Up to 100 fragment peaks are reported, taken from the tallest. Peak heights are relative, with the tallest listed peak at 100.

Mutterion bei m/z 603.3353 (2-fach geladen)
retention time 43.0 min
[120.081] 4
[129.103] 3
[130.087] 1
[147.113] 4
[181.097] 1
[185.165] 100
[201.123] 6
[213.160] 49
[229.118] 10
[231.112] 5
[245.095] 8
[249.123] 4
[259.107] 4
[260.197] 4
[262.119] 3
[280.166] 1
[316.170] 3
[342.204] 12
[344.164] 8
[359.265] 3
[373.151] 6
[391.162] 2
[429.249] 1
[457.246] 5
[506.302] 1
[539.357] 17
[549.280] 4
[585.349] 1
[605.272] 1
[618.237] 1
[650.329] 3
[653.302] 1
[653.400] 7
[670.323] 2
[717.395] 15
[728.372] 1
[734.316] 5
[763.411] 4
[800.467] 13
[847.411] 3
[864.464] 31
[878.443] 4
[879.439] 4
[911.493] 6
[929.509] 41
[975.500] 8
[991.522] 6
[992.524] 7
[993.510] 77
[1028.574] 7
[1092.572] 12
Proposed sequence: IVEFNPM(ox)VLK
Confidence: 99%
Other candidates: none
Modified residues: oxidation on M7 | Calculated mass: 1204.6526 Da | Error: +2.9 ppm | Share of listed intensity explained: 87% | Organism: Homo sapiens | Stretches of unproven order: N5-P6
Peak annotations: 120.081 F immonium, 129.103 y1-H2O, 130.087 y1-NH3, 147.113 y1, 185.165 a2, 201.123 internal-VE-CO, 213.160 b2, 229.118 internal-VE, 245.095 internal-PM(ox), 260.197 y2, 262.119 internal-FN, 342.204 b3, 344.164 internal-PM(ox)V, 359.265 y3, 373.151 internal-EFN-H2O, 391.162 internal-EFN, 457.246 internal-PM(ox)VL, 506.302 y4, 539.357 y5-CH4SO, 653.400 y6-CH4SO, 717.395 y6, 800.467 y7-CH4SO, 847.411 b7, 864.464 y7, 929.509 y8-CH4SO, 975.500 y8-H2O, 993.510 y8, 1028.574 y9-CH4SO, 1092.572 y9

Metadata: The sample was sourced from Homo sapiens. Protease used: trypsin. Precursor fragmentation: HCD.